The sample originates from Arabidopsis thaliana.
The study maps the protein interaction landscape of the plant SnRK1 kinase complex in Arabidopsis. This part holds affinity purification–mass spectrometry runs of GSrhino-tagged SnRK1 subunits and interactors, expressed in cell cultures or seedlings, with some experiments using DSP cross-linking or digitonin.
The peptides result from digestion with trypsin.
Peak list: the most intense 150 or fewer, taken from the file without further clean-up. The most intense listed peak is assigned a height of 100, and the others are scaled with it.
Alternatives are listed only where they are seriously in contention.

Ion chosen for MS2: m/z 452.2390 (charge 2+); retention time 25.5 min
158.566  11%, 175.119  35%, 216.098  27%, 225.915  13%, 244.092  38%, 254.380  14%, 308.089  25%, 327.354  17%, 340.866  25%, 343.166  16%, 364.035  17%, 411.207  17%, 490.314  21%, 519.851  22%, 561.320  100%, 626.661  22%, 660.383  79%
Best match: NEVGMVVR [good, 90%]
PTMs: none
Monoisotopic mass: 902.4644 Da
Cleavages seen: 3 of 7
Precursor neutral mass: 902.463 Da
Stretches of unproven order: N1-E2, G4-V7
Assignments:
ion	m/z
y5	561.320
y6	660.383
b2	244.092
y1	175.119
a2	216.098
b3	343.166